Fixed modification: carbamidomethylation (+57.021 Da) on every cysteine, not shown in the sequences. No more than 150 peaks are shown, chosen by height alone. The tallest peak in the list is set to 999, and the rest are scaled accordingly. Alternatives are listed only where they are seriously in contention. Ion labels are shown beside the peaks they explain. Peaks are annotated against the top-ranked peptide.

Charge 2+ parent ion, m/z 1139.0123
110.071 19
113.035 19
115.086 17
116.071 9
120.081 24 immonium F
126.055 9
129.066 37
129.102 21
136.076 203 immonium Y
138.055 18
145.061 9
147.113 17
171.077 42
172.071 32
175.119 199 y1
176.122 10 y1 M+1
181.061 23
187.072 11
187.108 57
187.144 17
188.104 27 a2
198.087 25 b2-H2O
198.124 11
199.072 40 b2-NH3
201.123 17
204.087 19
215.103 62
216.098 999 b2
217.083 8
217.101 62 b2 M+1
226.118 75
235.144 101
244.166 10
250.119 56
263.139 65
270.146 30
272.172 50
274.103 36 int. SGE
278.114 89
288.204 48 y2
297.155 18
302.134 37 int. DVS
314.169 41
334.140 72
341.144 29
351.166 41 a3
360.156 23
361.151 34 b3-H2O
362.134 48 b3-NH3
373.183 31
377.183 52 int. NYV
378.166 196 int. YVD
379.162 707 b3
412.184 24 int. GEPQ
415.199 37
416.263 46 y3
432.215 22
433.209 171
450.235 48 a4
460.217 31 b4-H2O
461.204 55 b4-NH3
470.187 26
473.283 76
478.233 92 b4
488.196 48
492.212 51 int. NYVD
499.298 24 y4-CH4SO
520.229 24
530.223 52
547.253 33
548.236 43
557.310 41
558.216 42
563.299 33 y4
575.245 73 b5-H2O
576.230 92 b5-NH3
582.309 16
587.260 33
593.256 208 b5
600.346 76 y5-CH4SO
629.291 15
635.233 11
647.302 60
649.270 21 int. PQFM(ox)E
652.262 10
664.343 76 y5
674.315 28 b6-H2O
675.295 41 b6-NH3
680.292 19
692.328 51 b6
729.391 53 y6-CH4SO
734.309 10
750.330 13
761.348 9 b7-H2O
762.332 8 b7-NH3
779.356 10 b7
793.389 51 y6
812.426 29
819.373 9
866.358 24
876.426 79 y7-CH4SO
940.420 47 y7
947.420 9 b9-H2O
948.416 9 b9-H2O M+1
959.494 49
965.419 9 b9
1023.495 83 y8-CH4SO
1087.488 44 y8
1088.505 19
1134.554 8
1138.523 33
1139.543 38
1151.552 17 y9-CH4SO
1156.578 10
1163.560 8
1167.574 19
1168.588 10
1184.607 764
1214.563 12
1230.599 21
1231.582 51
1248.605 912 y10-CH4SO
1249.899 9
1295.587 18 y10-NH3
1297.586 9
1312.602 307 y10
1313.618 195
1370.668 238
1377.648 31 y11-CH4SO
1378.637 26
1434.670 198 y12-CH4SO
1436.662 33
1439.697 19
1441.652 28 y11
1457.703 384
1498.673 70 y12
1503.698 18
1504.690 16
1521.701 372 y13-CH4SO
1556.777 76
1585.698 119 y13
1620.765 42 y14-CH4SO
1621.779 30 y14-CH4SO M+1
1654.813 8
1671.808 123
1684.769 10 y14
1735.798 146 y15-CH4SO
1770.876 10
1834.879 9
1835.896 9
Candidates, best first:
1) TNYVDVSGEPQFM(ox)ETM(ox)QIR (near certain, 99%)
Monoisotopic mass: 2276.0089 Da
Precursor mass error: +0.5 ppm
Backbone bonds with an ion: 16 of 18
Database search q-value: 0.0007

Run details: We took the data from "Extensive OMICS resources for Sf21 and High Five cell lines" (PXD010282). Species listed for the study: Spodoptera frugiperda and Trichoplusia ni. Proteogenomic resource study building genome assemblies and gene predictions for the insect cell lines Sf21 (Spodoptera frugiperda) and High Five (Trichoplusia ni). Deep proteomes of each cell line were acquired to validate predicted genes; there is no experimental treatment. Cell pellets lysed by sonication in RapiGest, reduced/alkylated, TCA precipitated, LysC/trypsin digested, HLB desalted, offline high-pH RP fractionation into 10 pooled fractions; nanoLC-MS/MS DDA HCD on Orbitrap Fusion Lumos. Conditions of this sample: strain: Sf21; material: cells; extract: tryptic peptides, high pH reversed-phase prefractionated; method: MaxQuant Andromeda peak list, HCD FTMS. The digesting enzyme was trypsin. The peak lists were processed by MaxQuant, which moves fragments of known charge to their 1+ m/z.